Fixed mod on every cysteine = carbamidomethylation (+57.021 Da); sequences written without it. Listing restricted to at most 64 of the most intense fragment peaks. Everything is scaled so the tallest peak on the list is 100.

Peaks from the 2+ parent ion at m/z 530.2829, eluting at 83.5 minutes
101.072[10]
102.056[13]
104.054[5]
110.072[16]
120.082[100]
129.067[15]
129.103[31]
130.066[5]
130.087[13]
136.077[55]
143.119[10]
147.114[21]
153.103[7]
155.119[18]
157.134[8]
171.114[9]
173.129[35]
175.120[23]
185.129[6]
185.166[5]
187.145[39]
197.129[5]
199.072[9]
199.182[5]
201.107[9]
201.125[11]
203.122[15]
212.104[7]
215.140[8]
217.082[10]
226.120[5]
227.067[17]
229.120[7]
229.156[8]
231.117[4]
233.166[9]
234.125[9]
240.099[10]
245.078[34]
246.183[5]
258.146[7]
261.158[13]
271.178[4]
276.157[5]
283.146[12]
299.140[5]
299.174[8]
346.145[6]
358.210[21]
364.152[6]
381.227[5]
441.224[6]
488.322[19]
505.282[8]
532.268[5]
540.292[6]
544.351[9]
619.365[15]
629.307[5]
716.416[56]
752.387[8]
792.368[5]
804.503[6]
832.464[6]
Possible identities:
1. EDVPMSILR, 99%
PTMs: none
Formula: C45H78N12O15S
Theoretical neutral mass: 1058.5430 Da
Mass error: +7.7 ppm
Cleavages seen: 5 of 8
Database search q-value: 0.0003
Protein: Pyrimidine-specific carbamoyl phosphate synthase-aspartate carbamoyl transferase (URA2, A0A1D8PTD1)
Species: Candida albicans
Observed mass: 1058.551 Da
Residues whose order the peaks leave open: E1-D2, S6-L8
Assigned peaks: 716.416 y6; 245.078 b2; 175.120 y1; 488.322 y4; 227.067 b2-H2O; 619.365 y5; 102.056 a1; 217.082 a2; 104.054 imm(M); 271.178 y2-NH3

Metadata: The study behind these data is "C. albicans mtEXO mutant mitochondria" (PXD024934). The sample material stems from Candida albicans. Sample details: material: isolated mitochondria; extract: FASP trypsin digest. enzyme=trypsin. Measured on LTQ Orbitrap Elite (HCD).